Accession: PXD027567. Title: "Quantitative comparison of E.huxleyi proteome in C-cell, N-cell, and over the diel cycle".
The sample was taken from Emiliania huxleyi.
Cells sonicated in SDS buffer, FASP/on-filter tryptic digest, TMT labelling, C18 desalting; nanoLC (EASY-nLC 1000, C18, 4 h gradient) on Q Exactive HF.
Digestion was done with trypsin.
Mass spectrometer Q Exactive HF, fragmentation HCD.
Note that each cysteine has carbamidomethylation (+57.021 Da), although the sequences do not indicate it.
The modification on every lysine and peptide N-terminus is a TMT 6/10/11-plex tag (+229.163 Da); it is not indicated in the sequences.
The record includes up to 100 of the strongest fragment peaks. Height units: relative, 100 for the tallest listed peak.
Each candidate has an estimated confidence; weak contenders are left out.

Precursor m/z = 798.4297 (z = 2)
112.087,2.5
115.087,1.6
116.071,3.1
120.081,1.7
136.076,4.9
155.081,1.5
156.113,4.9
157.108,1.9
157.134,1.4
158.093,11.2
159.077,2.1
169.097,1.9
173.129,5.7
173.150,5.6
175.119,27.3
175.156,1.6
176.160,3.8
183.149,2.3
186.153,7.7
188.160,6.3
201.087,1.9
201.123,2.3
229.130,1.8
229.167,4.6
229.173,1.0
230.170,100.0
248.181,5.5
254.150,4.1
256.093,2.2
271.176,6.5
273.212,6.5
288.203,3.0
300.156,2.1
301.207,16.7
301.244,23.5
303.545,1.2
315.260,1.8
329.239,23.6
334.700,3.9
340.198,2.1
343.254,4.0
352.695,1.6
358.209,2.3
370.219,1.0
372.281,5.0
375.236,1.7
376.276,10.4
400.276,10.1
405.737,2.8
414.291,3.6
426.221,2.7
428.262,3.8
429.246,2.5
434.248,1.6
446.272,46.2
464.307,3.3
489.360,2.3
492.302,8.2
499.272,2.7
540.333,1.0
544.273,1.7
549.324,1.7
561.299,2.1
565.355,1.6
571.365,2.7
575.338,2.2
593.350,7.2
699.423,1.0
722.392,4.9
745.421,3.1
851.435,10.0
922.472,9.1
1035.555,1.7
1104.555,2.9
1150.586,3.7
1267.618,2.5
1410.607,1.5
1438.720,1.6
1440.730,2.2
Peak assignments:
175.119	y1
288.203	y2
375.236	y3
446.272	y4
561.299	y5
745.421	y7
1104.555	y10
1267.618	y11
329.239	b1
492.302	b2
593.350	b3
722.392	b4
851.435	b5
922.472	b6
1035.555	b7
1150.586	b8
157.108	y1-H2O
158.093	y1-NH3
271.176	y2-NH3
358.209	y3-NH3
428.262	y4-H2O
429.246	y4-NH3
544.273	y5-NH3
575.338	b3-H2O
301.244	a1
464.307	a2
565.355	a3
159.077	int(AS)
173.129	int(SL-CO)
201.087	int(EA)
201.123	int(SL)
300.156	int(ALD)
112.087	imm(R-NH3)
136.076	imm(Y)
230.170	tag ion
Likeliest peptide: VYTEEALDASLR
Estimated confidence: 99%
Could also be: n/a
PTMs: only the fixed ones; Molecular formula: C67[13C]4H115N16[15N]O24; Monoisotopic mass: 1594.8405 Da; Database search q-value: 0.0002